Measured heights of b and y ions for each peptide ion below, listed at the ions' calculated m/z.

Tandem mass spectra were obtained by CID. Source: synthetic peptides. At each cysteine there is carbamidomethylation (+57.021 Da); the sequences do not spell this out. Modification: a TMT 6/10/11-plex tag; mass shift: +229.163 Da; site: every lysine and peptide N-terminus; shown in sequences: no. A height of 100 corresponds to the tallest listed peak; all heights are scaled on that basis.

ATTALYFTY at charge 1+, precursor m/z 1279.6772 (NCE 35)
'402.26': 3 = b2
'503.30': 12 = b3
'574.34': 38 = b4
'687.42': 73 = b5
'850.49': 100 = b6
'979.48': 2 = y8
'997.56': 88 = b7
'1098.60': 67 = b8

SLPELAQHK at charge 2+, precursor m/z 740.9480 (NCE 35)
'317.20': 28 = b1
'376.28': 29 = y1
'413.26': 4 = y5++
'430.29': 39 = b2
'513.33': 29 = y2
'526.31': 7 = y7++
'582.85': 9 = y8++
'641.39': 10 = y3
'656.38': 25 = b4
'712.43': 26 = y4
'769.47': 15 = b5
'825.51': 22 = y5
'840.50': 15 = b6
'954.56': 3 = y6
'968.56': 26 = b7
'1051.61': 100 = y7
'1105.62': 21 = b8
'1164.69': 9 = y8

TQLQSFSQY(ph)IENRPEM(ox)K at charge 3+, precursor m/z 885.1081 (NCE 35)
'331.22': 12 = b1
'375.21': 4 = y4++
'376.28': 40 = y1
'453.26': 5 = y5++
'459.28': 62 = b2
'510.28': 34 = y6++
'523.31': 17 = y2
'572.36': 37 = b3
'574.80': 8 = y7++
'631.34': 13 = y8++
'652.35': 9 = y3
'700.42': 46 = b4
'749.41': 47 = y4
'752.86': 15 = y9++
'787.45': 28 = b5
'816.89': 11 = y10++
'860.40': 38 = y11++
'905.51': 9 = y5
'933.94': 11 = y12++
'934.52': 34 = b6
'952.96': 100 = b13++
'977.45': 36 = y13++
'1001.49': 26 = b14++
'1019.55': 7 = y6
'1021.55': 11 = b7
'1041.48': 6 = y14++
'1066.01': 79 = b15++
'1098.02': 32 = y15++
'1139.52': 24 = b16++
'1148.59': 20 = y7
'1149.61': 18 = b8
'1162.05': 4 = y16++
'1261.68': 2 = y8
'1392.64': 18 = b9
'1504.71': 2 = y9
'1505.72': 8 = b10
'1634.77': 20 = b11
'1719.80': 1 = y11
'1748.81': 5 = b12

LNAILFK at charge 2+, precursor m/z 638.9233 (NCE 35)
'343.25': 35 = b1
'375.26': 2 = y4++
'376.28': 59 = y1
'457.30': 39 = b2
'523.34': 67 = y2
'528.33': 100 = b3
'641.42': 11 = b4
'749.51': 45 = y4
'754.50': 58 = b5
'820.55': 27 = y5
'901.57': 20 = b6
'934.59': 76 = y6

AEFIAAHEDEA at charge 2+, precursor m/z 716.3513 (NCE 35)
'301.21': 1 = b1
'430.25': 5 = b2
'463.17': 2 = y4
'485.27': 20 = b7++
'501.73': 1 = y9++
'549.79': 56 = b8++
'577.32': 9 = b3
'600.23': 18 = y5
'607.31': 100 = b9++
'671.26': 75 = y6
'690.40': 19 = b4
'742.30': 5 = y7
'761.44': 33 = b5
'832.48': 69 = b6
'855.38': 1 = y8
'969.54': 9 = b7
'1002.45': 2 = y9

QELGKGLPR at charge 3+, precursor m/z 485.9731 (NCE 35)
'175.12': 10 = y1
'272.17': 8 = y2
'358.23': 23 = b1
'385.26': 3 = y3
'400.27': 4 = y5++
'428.78': 14 = y6++
'442.28': 7 = y4
'487.27': 1 = b2
'507.82': 15 = b5++
'536.33': 53 = b6++
'549.85': 18 = y8++
'592.87': 100 = b7++
'600.36': 5 = b3
'641.40': 33 = b8++
'657.38': 3 = b4
'856.56': 1 = y6

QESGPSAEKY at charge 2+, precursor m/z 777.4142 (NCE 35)
'358.23': 36 = b1
'487.27': 58 = b2
'539.34': 55 = y2
'574.30': 33 = b3
'631.32': 34 = b4
'668.38': 21 = y3
'686.88': 100 = b9++
'728.38': 5 = b5
'739.42': 18 = y4
'815.41': 12 = b6
'826.45': 7 = y5
'886.45': 22 = b7
'923.50': 39 = y6
'980.53': 46 = y7
'1015.49': 51 = b8
'1067.56': 75 = y8
'1196.60': 40 = y9

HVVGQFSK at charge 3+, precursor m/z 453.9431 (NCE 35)
'232.16': 1 = y2++
'233.65': 1 = b2++
'283.19': 11 = b3++
'305.69': 12 = y3++
'311.70': 7 = b4++
'367.23': 8 = b1
'369.72': 6 = y4++
'376.28': 100 = y1
'398.23': 11 = y5++
'447.77': 55 = y6++
'449.26': 10 = b6++
'463.31': 70 = y2
'466.30': 12 = b2
'492.78': 17 = b7++
'497.30': 2 = y7++
'565.37': 30 = b3
'610.38': 47 = y3
'622.39': 9 = b4
'738.43': 1 = y4
'750.45': 16 = b5
'795.46': 4 = y5

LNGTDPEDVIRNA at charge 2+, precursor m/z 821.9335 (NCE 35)
'343.25': 5 = b1
'457.30': 2 = b2
'473.28': 1 = y4
'514.32': 2 = b3
'572.35': 19 = y5
'615.37': 3 = b4
'650.81': 1 = y12++
'687.38': 7 = y6
'720.39': 5 = b11++
'730.39': 100 = b5
'777.41': 16 = b12++
'913.47': 96 = y8
'956.49': 3 = b7
'1071.52': 13 = b8
'1170.58': 2 = b9
'1186.57': 1 = y11
'1283.67': 1 = b10
'1300.61': 4 = y12

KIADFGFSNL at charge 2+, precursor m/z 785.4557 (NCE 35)
'517.33': 6 = b5++
'545.84': 14 = b6++
'587.43': 5 = b1
'619.37': 28 = b7++
'662.89': 18 = b8++
'684.34': 7 = y6
'700.51': 4 = b2
'719.91': 100 = b9++
'886.58': 22 = b4
'1033.64': 4 = b5
'1090.67': 4 = b6
'1237.73': 5 = b7
'1324.77': 2 = b8

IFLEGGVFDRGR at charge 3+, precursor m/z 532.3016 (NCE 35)
'175.12': 3 = y1
'194.62': 30 = y3++
'232.14': 5 = y2
'325.67': 3 = y5++
'343.25': 6 = b1
'375.21': 1 = y6++
'388.24': 6 = y3
'403.72': 2 = y7++
'432.23': 100 = y8++
'490.32': 15 = b2
'496.75': 2 = y9++
'503.27': 2 = y4
'553.29': 3 = y10++
'603.41': 16 = b3
'626.83': 19 = y11++
'650.34': 4 = y5
'682.38': 4 = b10++
'710.89': 9 = b11++
'732.45': 41 = b4
'789.47': 6 = b5
'846.49': 24 = b6
'863.45': 1 = y8
'945.56': 7 = b7
'1207.66': 19 = b9

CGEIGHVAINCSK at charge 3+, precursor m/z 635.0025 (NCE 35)
'369.19': 1 = y4++
'376.28': 7 = y1
'442.22': 81 = b6++
'463.31': 16 = y2
'491.75': 63 = b7++
'510.79': 3 = y7++
'527.27': 100 = b8++
'576.26': 8 = b3
'579.32': 2 = y8++
'583.81': 23 = b9++
'607.83': 2 = y9++
'623.34': 26 = y3
'640.83': 6 = b10++
'664.37': 4 = y10++
'689.35': 6 = b4
'720.85': 13 = b11++
'737.38': 49 = y4
'746.37': 20 = b5
'764.37': 3 = b12++
'850.47': 24 = y5
'883.43': 10 = b6
'921.50': 34 = y6
'982.50': 2 = b7
'1020.57': 5 = y7
'1053.53': 1 = b8

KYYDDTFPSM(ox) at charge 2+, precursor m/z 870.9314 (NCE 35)
'350.14': 41 = y3
'497.21': 5 = y4
'572.31': 51 = b5++
'587.43': 5 = b1
'622.83': 23 = b6++
'696.37': 77 = b7++
'713.28': 3 = y6
'744.89': 21 = b8++
'788.41': 28 = b9++
'913.55': 3 = b3
'1028.58': 23 = b4
'1143.61': 28 = b5
'1244.66': 15 = b6
'1391.72': 100 = b7

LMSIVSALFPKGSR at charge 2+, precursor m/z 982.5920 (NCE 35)
'319.17': 1 = y3
'343.25': 22 = b1
'474.29': 31 = b2
'517.32': 2 = y7++
'552.84': 1 = y8++
'561.33': 47 = b3
'645.89': 17 = y10++
'674.41': 45 = b4
'676.43': 7 = y4
'702.43': 4 = y11++
'745.95': 10 = y12++
'773.48': 100 = y5
'811.47': 7 = y13++
'823.51': 8 = b11++
'860.51': 42 = b6
'895.54': 18 = b13++
'920.55': 56 = y6
'931.55': 47 = b7
'1033.64': 34 = y7
'1044.63': 47 = b8
'1104.67': 32 = y8
'1191.70': 97 = y9
'1288.75': 2 = b10
'1290.77': 57 = y10
'1403.86': 17 = y11
'1490.89': 26 = y12
'1621.93': 26 = y13
'1646.01': 2 = b11
'1790.07': 8 = b13